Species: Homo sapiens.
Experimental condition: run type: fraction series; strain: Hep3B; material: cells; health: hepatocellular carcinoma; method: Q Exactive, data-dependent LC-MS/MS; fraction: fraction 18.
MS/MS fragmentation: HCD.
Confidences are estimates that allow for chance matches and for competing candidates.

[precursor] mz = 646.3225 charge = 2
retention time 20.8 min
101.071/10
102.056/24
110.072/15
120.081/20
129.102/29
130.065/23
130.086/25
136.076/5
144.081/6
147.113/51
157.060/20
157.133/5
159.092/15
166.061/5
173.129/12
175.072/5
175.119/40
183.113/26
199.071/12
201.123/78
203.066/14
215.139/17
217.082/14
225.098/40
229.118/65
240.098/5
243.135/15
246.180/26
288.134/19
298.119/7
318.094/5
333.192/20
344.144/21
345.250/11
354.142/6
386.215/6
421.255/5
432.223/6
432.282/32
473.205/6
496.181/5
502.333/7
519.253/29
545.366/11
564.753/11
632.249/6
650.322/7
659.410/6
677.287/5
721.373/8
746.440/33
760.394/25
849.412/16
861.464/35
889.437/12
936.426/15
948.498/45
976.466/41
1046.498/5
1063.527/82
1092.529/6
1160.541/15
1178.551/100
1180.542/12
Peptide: LDDSDSNLSVVK
Estimated probability: 50%
Lower-ranked matches: IDDSDSNLSVVK, probability 50%
Measured neutral mass: 1290.630 Da
Peaks accounted for for the leading candidate: 147.113: y1+, 246.180: y2+, 345.250: y3+, 432.282: y4+, 545.366: y5+, 659.410: y6+, 746.440: y7+, 861.464: y8+, 948.498: y9+, 1063.527: y10+, 1178.551: y11+, 229.118: b2+, 344.144: b3+, 129.102: y1-H2O+, 130.086: y1-NH3+, 1046.498: y10-NH3+, 1160.541: y11-H2O+, 201.123: a2+, 175.072: int DS-CO, 203.066: int DS, 318.094: int DDS